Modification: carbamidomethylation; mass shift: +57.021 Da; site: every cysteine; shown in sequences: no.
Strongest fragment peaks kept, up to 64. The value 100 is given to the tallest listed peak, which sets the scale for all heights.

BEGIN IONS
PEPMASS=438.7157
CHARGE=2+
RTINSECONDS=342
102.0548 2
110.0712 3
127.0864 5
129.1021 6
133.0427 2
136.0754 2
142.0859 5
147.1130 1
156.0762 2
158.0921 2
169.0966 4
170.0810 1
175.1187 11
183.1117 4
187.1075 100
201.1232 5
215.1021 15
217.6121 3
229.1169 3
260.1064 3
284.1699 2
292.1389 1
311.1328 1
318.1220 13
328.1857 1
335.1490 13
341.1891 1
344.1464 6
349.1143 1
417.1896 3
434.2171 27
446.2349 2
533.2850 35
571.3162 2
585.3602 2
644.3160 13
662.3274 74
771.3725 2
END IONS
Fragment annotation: 175.1187 [y1 +R], 335.1490 [y2 +C], 434.2171 [y3 +V], 533.2850 [y4 +V], 662.3274 [y5 +E], 215.1021 [b2 +DV], 344.1464 [b3 +E], 158.0921 [y1-NH3], 318.1220 [y2-NH3], 417.1896 [y3-NH3], 644.3160 [y5-H2O], 187.1075 [a2], 201.1232 [int. VE-CO], 229.1169 [int. VE], 260.1064 [int. VC], 328.1857 [int. VEV], 102.0548 [immonium E], 133.0427 [immonium C(cam)]
Leading candidate: DVEVVCR 0.99
Mods: only the fixed ones
Theoretical neutral mass: 875.4171 Da
Share of listed intensity explained: 86%
Bond coverage: 5 of 6
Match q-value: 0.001
Neutral mass: 875.417 Da

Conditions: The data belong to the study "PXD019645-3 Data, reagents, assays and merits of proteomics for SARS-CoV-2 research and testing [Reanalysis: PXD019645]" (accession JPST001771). Proteins were digested with trypsin. The peptides were measured on Orbitrap Fusion Lumos.